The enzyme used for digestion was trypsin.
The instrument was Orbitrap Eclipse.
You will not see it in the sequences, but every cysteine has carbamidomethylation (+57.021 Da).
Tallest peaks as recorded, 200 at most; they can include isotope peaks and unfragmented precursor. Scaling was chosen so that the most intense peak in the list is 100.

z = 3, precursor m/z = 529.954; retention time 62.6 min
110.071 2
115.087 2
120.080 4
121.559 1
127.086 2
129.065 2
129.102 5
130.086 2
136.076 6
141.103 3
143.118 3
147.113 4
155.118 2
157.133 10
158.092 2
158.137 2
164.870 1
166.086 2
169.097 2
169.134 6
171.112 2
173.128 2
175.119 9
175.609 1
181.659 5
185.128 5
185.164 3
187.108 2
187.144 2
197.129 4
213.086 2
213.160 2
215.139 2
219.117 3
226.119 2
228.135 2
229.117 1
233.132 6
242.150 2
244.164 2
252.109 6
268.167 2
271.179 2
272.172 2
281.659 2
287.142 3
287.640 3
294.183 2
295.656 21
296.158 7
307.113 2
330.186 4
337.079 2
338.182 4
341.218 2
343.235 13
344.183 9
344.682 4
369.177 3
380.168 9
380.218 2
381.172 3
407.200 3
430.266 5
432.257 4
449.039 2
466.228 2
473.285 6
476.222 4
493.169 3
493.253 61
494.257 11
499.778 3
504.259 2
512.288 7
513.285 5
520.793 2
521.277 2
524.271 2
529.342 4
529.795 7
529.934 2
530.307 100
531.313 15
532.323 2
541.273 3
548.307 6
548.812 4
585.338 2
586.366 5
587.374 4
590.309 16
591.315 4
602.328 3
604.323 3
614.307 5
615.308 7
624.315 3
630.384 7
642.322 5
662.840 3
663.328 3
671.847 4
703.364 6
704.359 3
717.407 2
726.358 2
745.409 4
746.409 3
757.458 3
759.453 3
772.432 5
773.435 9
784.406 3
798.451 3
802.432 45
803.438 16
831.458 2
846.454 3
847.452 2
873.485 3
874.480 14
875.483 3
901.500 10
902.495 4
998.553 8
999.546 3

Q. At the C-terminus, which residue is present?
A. K (lysine).

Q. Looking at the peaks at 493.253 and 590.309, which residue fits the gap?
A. Between the peaks lies a gap of 97.056, matching proline (P), for which the residue mass is 97.053.

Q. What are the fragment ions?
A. b4 493.253, y8 802.432, b5++ 295.656, b5 590.309, y8 iso1 803.438, y3 343.235, b4 iso1 494.257, y9 901.500, b6++ 344.183, b3 380.168, y10 998.553, y6 630.384, b5++ iso1 296.158, b2 252.109, y11++ 548.307, int PV-CO 169.134, y4 430.266, b12-H2O++ 614.307, y1-H2O 129.102, b13++ 671.847, y7 745.409, y9 iso1 902.495, b5 iso1 591.315, y11++ iso1 548.812, b4-NH3 476.222, b6++ iso1 344.682, y1 147.113, int PV 197.129, b13-NH3++ 663.328, y7 iso1 746.409, b13-H2O++ 662.840, b5-NH3++ 287.142, int PVGD 369.177, b3 iso1 381.172, y10++ 499.778, int PPVGD 466.228, int QL 242.150, imm H 110.071, int PPV 294.183, y1-NH3 130.086

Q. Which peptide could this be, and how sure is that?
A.
1) NHQLPPVGDVTSPVK [99%]

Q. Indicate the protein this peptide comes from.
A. Putative amidase AmiC (amiC, P9WQ95), residues 240 to 254.

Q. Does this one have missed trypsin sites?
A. None were missed.

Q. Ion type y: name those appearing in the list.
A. y1, y3, y4, y6, y7, y8, y9, y10 and y11.

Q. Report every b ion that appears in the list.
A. b2, b3, b4, b5, b6 and b13.